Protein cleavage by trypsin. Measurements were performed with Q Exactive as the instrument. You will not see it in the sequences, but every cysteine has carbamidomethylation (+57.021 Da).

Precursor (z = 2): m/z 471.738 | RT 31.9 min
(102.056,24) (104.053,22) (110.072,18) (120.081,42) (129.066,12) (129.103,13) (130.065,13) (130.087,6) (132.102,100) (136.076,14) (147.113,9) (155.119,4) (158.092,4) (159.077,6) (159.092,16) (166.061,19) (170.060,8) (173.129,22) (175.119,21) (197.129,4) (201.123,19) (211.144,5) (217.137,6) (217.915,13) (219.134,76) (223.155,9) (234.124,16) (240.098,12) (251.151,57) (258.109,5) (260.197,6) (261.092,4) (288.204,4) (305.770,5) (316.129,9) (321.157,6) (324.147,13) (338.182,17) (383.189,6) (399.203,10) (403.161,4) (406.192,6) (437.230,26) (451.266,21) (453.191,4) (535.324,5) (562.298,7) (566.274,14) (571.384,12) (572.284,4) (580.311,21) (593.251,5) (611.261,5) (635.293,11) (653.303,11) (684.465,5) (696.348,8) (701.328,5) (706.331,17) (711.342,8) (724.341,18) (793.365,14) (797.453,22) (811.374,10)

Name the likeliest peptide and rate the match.
1. IHWESASL [0.99]

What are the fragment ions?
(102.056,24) [immonium E] (104.053,22) [?] (110.072,18) [immonium H] (120.081,42) [?] (129.066,12) [?] (129.103,13) [?] (130.065,13) [?] (130.087,6) [?] (132.102,100) [y1] (136.076,14) [?] (147.113,9) [?] (155.119,4) [?] (158.092,4) [?] (159.077,6) [int. SA] (159.092,16) [immonium W] (166.061,19) [?] (170.060,8) [?] (173.129,22) [?] (175.119,21) [?] (197.129,4) [?] (201.123,19) [y2-H2O] (211.144,5) [?] (217.137,6) [?] (217.915,13) [?] (219.134,76) [y2] (223.155,9) [a2] (234.124,16) [?] (240.098,12) [?] (251.151,57) [b2] (258.109,5) [?] (260.197,6) [?] (261.092,4) [?] (288.204,4) [?] (305.770,5) [?] (316.129,9) [int. WE] (321.157,6) [?] (324.147,13) [int. HW] (338.182,17) [?] (383.189,6) [?] (399.203,10) [?] (403.161,4) [int. WES] (406.192,6) [b7^2+] (437.230,26) [b3] (451.266,21) [?] (453.191,4) [int. HWE] (535.324,5) [?] (562.298,7) [?] (566.274,14) [b4] (571.384,12) [?] (572.284,4) [?] (580.311,21) [?] (593.251,5) [?] (611.261,5) [?] (635.293,11) [b5-H2O] (653.303,11) [b5] (684.465,5) [?] (696.348,8) [a6] (701.328,5) [?] (706.331,17) [b6-H2O] (711.342,8) [?] (724.341,18) [b6] (793.365,14) [b7-H2O] (797.453,22) [?] (811.374,10) [b7]